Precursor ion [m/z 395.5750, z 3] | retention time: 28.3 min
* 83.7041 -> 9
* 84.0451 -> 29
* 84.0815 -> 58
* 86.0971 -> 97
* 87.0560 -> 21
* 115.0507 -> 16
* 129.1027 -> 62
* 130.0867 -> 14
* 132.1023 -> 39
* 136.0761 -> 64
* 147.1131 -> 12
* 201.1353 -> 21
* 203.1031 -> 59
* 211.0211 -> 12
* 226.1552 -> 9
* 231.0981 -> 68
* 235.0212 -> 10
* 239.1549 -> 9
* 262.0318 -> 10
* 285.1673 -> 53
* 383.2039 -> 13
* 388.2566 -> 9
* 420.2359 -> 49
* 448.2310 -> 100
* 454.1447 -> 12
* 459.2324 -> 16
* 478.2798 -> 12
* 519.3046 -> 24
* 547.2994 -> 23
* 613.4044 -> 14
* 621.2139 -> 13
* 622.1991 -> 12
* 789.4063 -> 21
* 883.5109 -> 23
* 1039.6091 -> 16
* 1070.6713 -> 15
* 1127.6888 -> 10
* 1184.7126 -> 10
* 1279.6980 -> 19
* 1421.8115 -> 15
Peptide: GGSTRIPKIQK
Confidence: 99%
Elemental formula: C51H93N17O15
Share of listed intensity explained: 35%
Backbone bonds with an ion: 6 of 10
Precursor neutral mass: 1183.703 Da
Peak assignments: y1 = 147.1131; y3 = 388.2566; y5 = 613.4044; y9 = 1070.6713; y10 = 1127.6888; b2 = 115.0507; b5 = 459.2324; y1-H2O = 129.1027; y1-NH3 = 130.0867; a2 = 87.0560; prec = 1184.7126; Q-NH3 immonium = 84.0451; K-NH3 immonium = 84.0815; L/I immonium = 86.0971

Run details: This sample is of Homo sapiens origin. About 98 million thawed leukemic blasts were snap-frozen. MHC class I peptides were immunopurified and analysed by label-free LC-MS/MS on a Q Exactive HF, mostly in two technical replicates per sample. Recorded for this sample: material: leukemic blasts; clinical group: acute myeloid leukemia; extract: MHC class I peptides. These peptides were analyzed without prior protease digestion. The peptides were measured on Q Exactive HF.